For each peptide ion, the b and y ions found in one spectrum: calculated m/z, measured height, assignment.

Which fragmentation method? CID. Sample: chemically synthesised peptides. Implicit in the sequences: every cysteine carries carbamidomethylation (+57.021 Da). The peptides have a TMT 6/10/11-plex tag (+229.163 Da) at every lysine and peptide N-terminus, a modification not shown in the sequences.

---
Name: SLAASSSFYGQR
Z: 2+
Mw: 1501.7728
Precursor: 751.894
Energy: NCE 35
Mz: [317.20, 360.20, 430.29, 501.32, 523.26, 572.36, 593.80, 659.39, 670.33, 746.42, 757.36, 833.46, 844.39, 931.43, 980.53, 1002.46, 1073.50, 1143.59, 1186.59, 1200.61, 1328.67]
intensity: [51, 8, 60, 86, 15, 63, 1, 37, 14, 1, 11, 30, 38, 76, 38, 92, 100, 41, 52, 17, 28]
assignment: ["b1", "y3", "b2", "b3", "y4", "b4", "y11^2+", "b5", "y5", "b6", "y6", "b7", "y7", "y8", "b8", "y9", "y10", "b9", "y11", "b10", "b11"]

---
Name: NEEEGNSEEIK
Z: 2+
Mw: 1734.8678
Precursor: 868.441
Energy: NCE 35
Mz: [344.21, 376.28, 473.26, 474.76, 489.36, 567.80, 602.30, 618.40, 632.32, 696.84, 731.34, 747.45, 788.36, 834.48, 902.41, 948.52, 989.44, 1005.54, 1118.48, 1134.58, 1247.52, 1263.63, 1360.61, 1392.67]
intensity: [24, 90, 62, 9, 79, 4, 73, 54, 2, 3, 94, 23, 25, 42, 40, 15, 16, 96, 64, 63, 100, 58, 80, 26]
assignment: ["b1", "y1", "b2", "y6^2+", "y2", "y8^2+", "b3", "y3", "y9^2+", "y10^2+", "b4", "y4", "b5", "y5", "b6", "y6", "b7", "y7", "b8", "y8", "b9", "y9", "b10", "y10"]

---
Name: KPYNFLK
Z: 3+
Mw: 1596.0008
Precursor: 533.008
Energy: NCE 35
Mz: [188.64, 294.22, 342.74, 375.74, 376.28, 424.28, 457.27, 481.30, 489.36, 505.80, 554.83, 587.43, 611.37, 636.43, 684.48, 750.47, 847.54, 913.53, 961.59, 1010.59, 1108.66, 1221.74]
intensity: [6, 74, 9, 14, 71, 40, 1, 100, 77, 42, 74, 80, 56, 47, 34, 39, 2, 7, 4, 74, 2, 3]
assignment: ["y1^2+", "b1^2+", "b2^2+", "y4^2+", "y1", "b3^2+", "y5^2+", "b4^2+", "y2", "y6^2+", "b5^2+", "b1", "b6^2+", "y3", "b2", "y4", "b3", "y5", "b4", "y6", "b5", "b6"]

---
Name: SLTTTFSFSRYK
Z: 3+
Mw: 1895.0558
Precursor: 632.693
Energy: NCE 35
Mz: [317.20, 348.22, 376.28, 391.74, 430.29, 465.27, 508.79, 531.33, 539.34, 582.32, 679.37, 683.37, 695.44, 733.43, 760.90, 782.47, 790.44, 880.50, 929.54, 967.53, 1016.57, 1114.60, 1163.64, 1201.63, 1264.69]
intensity: [18, 6, 52, 6, 18, 9, 6, 21, 100, 18, 67, 24, 3, 70, 15, 6, 36, 21, 3, 24, 9, 3, 6, 3, 3]
assignment: ["b1", "y3^2+", "y1", "y4^2+", "b2", "y5^2+", "y6^2+", "b3", "y2", "y7^2+", "b10^2+", "y9^2+", "y3", "b5", "b11^2+", "y4", "y11^2+", "b6", "y5", "b7", "y6", "b8", "y7", "b9", "y8"]

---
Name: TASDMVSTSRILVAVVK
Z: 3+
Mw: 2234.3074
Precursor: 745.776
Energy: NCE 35
Mz: [331.22, 376.28, 402.26, 475.34, 489.29, 563.90, 574.41, 604.31, 607.41, 633.32, 645.45, 657.94, 689.86, 701.45, 735.35, 746.41, 750.99, 795.94, 816.51, 831.46, 834.42, 857.60, 874.02, 880.99, 917.54, 921.45, 930.53, 953.06, 970.69, 1022.50, 1109.53, 1126.79, 1401.90, 1590.87, 1760.98]
intensity: [6, 28, 3, 21, 8, 2, 16, 60, 6, 26, 30, 5, 12, 11, 9, 1, 2, 10, 100, 27, 20, 13, 7, 30, 21, 8, 22, 24, 12, 9, 2, 2, 1, 1, 1]
assignment: ["b1", "y1", "b2", "y2", "b3", "y8^2+", "y3", "b4", "y9^2+", "b10^2+", "y4", "y10^2+", "b11^2+", "y11^2+", "b5", "b12^2+", "y12^2+", "b13^2+", "y13^2+", "b14^2+", "b6", "y6", "y14^2+", "b15^2+", "y15^2+", "b7", "b16^2+", "y16^2+", "y7", "b8", "b9", "y8", "y11", "b13", "b15"]

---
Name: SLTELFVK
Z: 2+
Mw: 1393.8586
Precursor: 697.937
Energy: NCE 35
Mz: [317.20, 376.28, 430.29, 475.34, 531.33, 622.41, 660.38, 735.50, 773.46, 864.54, 920.53, 965.59, 1019.60, 1078.67]
intensity: [34, 86, 35, 62, 3, 90, 100, 79, 79, 37, 78, 59, 56, 27]
assignment: ["b1", "y1", "b2", "y2", "b3", "y3", "b4", "y4", "b5", "y5", "b6", "y6", "b7", "y7"]

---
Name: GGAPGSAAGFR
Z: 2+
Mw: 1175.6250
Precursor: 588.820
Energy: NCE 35
Mz: [175.12, 287.19, 304.66, 322.19, 344.21, 379.21, 381.70, 415.25, 417.22, 450.25, 512.30, 521.28, 569.32, 608.32, 656.36, 665.34, 727.39, 762.39, 798.43, 833.43, 855.45, 890.45, 1002.52]
intensity: [8, 11, 9, 2, 28, 5, 1, 83, 3, 7, 4, 5, 16, 5, 20, 6, 39, 100, 53, 9, 48, 16, 30]
assignment: ["y1", "b1", "y6^2+", "y2", "b2", "y3", "y8^2+", "b3", "y9^2+", "y4", "b4", "y5", "b5", "y6", "b6", "y7", "b7", "y8", "b8", "y9", "b9", "y10", "b10"]

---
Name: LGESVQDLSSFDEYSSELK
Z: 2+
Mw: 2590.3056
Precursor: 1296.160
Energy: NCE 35
Mz: [376.28, 400.28, 489.36, 529.32, 616.35, 618.40, 673.84, 705.43, 715.42, 717.35, 792.47, 817.41, 843.48, 874.93, 938.95, 955.53, 958.50, 1032.00, 1071.59, 1084.57, 1096.53, 1158.62, 1199.60, 1245.65, 1346.67, 1392.72, 1433.70, 1507.75, 1520.73, 1633.82, 1636.79, 1748.84, 1799.85, 1876.90, 1886.89, 1975.97]
intensity: [7, 3, 21, 11, 15, 7, 1, 12, 13, 2, 13, 2, 20, 1, 3, 19, 100, 3, 25, 54, 2, 18, 17, 10, 12, 9, 26, 57, 30, 80, 18, 22, 9, 11, 5, 7]
assignment: ["y1", "b2", "y2", "b3", "b4", "y3", "y9^2+", "y4", "b5", "y10^2+", "y5", "y12^2+", "b6", "y13^2+", "y14^2+", "y6", "b7", "y16^2+", "b8", "y7", "y17^2+", "b9", "y8", "b10", "y9", "b11", "y10", "b12", "y11", "y12", "b13", "y13", "b14", "y14", "b15", "y15"]

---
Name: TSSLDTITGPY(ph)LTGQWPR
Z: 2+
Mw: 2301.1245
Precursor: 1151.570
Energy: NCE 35
Mz: [331.22, 418.25, 458.25, 505.28, 586.31, 599.28, 618.37, 627.79, 643.33, 733.39, 734.85, 744.38, 785.38, 834.44, 842.89, 857.46, 899.43, 942.95, 947.52, 986.46, 1048.57, 1100.49, 1105.59, 1197.55, 1202.65, 1254.57, 1355.61, 1445.68, 1468.70, 1558.76, 1569.75, 1684.77, 1716.83, 1797.86, 1844.89, 1884.89, 1971.92]
intensity: [2, 4, 10, 9, 4, 1, 11, 1, 17, 100, 42, 9, 2, 25, 2, 10, 1, 2, 47, 5, 46, 10, 18, 20, 3, 65, 54, 3, 10, 5, 49, 8, 9, 1, 5, 3, 2]
assignment: ["b1", "b2", "y3", "b3", "y4", "y9^2+", "b4", "y10^2+", "y5", "b5", "y12^2+", "y6", "y13^2+", "b6", "y14^2+", "y7", "y15^2+", "y16^2+", "b7", "y17^2+", "b8", "y8", "b9", "y9", "b10", "y10", "y11", "b11", "y12", "b12", "y13", "y14", "b14", "y15", "b15", "y16", "y17"]

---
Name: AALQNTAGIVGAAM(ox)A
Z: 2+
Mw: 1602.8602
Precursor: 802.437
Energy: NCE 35
Mz: [237.09, 301.21, 308.13, 372.24, 379.16, 436.19, 485.33, 535.25, 613.39, 705.36, 727.43, 776.40, 828.48, 877.44, 899.51, 956.54, 991.49, 1069.62, 1119.55, 1168.69, 1225.71, 1232.63, 1296.75, 1303.67, 1367.78]
intensity: [5, 2, 10, 4, 2, 29, 5, 53, 37, 15, 7, 7, 8, 3, 24, 9, 4, 71, 3, 100, 10, 2, 29, 2, 28]
assignment: ["y2", "b1", "y3", "b2", "y4", "y5", "b3", "y6", "b4", "y8", "b5", "y9", "b6", "y10", "b7", "b8", "y11", "b9", "y12", "b10", "b11", "y13", "b12", "y14", "b13"]

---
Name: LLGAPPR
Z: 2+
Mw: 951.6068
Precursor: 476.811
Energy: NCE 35
Mz: [175.12, 272.17, 343.25, 369.22, 440.26, 456.34, 497.28, 513.36, 584.40, 610.37, 681.45, 778.50]
intensity: [10, 2, 36, 17, 5, 89, 38, 26, 100, 58, 9, 3]
assignment: ["y1", "y2", "b1", "y3", "y4", "b2", "y5", "b3", "b4", "y6", "b5", "b6"]

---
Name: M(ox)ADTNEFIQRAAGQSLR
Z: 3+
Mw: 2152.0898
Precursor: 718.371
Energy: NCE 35
Mz: [288.20, 375.24, 377.21, 429.75, 550.32, 560.32, 563.27, 623.85, 631.35, 688.38, 702.39, 726.36, 745.40, 761.88, 778.36, 795.92, 797.40, 825.91, 853.43, 858.49, 888.95, 889.94, 907.40, 933.45, 990.00, 1054.47, 1167.56]
intensity: [1, 2, 2, 2, 2, 7, 21, 37, 6, 33, 13, 3, 5, 2, 2, 100, 30, 2, 5, 5, 20, 15, 17, 9, 20, 4, 2]
assignment: ["y2", "y3", "b1", "y8^2+", "y10^2+", "y5", "b3", "y11^2+", "y6", "y12^2+", "y7", "b10^2+", "y13^2+", "b11^2+", "b5", "y14^2+", "b12^2+", "b13^2+", "y15^2+", "y8", "y16^2+", "b14^2+", "b6", "b15^2+", "b16^2+", "b7", "b8"]

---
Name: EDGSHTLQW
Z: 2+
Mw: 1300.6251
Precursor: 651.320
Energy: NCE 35
Mz: [333.16, 359.21, 378.18, 414.70, 428.70, 446.24, 472.22, 474.24, 485.25, 531.26, 547.29, 549.27, 618.29, 684.35, 755.35, 771.38, 828.40, 856.40, 943.43, 969.48]
intensity: [7, 1, 2, 2, 20, 3, 2, 6, 18, 3, 2, 100, 5, 3, 11, 2, 3, 7, 2, 22]
assignment: ["y2", "b1", "b5^2+", "y7^2+", "b6^2+", "y3", "y8^2+", "b2", "b7^2+", "b3", "y4", "b8^2+", "b4", "y5", "b5", "y6", "y7", "b6", "y8", "b7"]

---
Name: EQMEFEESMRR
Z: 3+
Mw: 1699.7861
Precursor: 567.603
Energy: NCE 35
Mz: [175.12, 231.63, 275.15, 331.22, 339.67, 359.21, 404.19, 462.26, 477.73, 487.27, 542.25, 549.29, 607.77, 618.31, 671.80, 678.34, 747.35, 763.84, 807.38, 894.42, 954.45, 1023.47, 1152.51, 1239.54, 1370.58]
intensity: [14, 5, 23, 9, 28, 11, 5, 5, 97, 39, 5, 16, 8, 41, 19, 6, 100, 92, 3, 22, 3, 23, 9, 2, 2]
assignment: ["y1", "y3^2+", "y4^2+", "y2", "y5^2+", "b1", "y6^2+", "y3", "y7^2+", "b2", "y8^2+", "y4", "y9^2+", "b3", "y10^2+", "y5", "b4", "b10^2+", "y6", "b5", "y7", "b6", "b7", "b8", "b9"]